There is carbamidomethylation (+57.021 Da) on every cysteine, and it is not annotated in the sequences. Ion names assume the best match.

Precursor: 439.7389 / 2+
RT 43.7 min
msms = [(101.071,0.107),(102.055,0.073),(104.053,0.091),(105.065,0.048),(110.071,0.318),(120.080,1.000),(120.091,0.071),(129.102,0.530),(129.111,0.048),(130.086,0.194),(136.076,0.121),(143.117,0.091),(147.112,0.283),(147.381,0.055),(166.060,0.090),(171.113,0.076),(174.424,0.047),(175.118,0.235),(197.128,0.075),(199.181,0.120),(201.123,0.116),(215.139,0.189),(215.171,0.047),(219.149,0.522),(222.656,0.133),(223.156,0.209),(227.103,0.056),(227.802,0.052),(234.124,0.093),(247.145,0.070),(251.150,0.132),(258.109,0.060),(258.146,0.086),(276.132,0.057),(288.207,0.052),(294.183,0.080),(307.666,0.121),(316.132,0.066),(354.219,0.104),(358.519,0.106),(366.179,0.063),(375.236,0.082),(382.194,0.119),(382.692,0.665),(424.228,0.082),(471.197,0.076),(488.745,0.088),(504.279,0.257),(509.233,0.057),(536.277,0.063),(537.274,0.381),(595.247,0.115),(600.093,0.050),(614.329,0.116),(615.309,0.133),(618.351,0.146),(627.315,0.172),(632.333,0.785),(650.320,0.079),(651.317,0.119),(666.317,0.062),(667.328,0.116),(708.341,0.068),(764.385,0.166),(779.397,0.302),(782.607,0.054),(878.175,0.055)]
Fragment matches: F immonium at 120.080, y5 at 632.333, a2 at 219.149, y6 at 779.397, y4 at 504.279, y1 at 175.118, y5-17 at 615.309, y5-18^2+ at 307.666, y5-18 at 614.329, Q immonium at 101.071, y3 at 375.236, E immonium at 102.055, b2 at 247.145, y2 at 288.207
Candidates:
1. VFQESLR 0.70
2. VFQESIR 0.30

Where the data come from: The sample is from Cricetulus griseus. The sample: strain: CHO-K1 (monoclonal antibody producing); material: cells; medium: SFM-II; treatment: temperature shift to 31 °C. Proteins were subjected to digestion with trypsin. Run on Orbitrap Eclipse, fragmented with HCD.